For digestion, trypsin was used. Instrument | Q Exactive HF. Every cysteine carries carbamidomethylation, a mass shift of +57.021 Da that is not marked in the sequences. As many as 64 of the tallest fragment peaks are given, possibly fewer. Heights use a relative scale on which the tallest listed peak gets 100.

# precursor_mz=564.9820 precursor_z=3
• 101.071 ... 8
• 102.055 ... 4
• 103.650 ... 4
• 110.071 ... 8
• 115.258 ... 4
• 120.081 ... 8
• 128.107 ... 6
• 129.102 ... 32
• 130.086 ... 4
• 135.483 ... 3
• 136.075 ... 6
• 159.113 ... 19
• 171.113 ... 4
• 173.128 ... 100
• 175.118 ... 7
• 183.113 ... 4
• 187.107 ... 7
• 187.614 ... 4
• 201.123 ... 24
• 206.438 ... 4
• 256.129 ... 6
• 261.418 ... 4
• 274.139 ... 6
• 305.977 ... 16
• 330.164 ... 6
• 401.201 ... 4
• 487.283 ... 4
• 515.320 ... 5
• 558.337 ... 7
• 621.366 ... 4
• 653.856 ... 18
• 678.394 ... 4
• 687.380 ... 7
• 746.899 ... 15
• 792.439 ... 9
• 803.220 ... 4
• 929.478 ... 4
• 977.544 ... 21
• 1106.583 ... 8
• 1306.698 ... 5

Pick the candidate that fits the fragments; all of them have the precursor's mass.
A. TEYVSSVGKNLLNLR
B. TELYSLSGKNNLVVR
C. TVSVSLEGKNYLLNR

Answer: C
b and y ions matched: 2 for A, 1 for B and 10 for C.

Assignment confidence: 0.99
Peak labels: 175.118 -> y1+; 515.320 -> y4+; 678.394 -> y5+; 792.439 -> y6+; 977.544 -> y8+; 1106.583 -> y9+; 1306.698 -> y11+; 653.856 -> y11++; 746.899 -> y13++; 201.123 -> b2+; 183.113 -> b2-H2O+; 173.128 -> a2+; 159.113 -> internal-VS-CO; 187.107 -> internal-VS; 256.129 -> internal-SVS-H2O; 274.139 -> internal-SVS; 330.164 -> internal-SLE; 102.055 -> immonium E; 136.075 -> immonium Y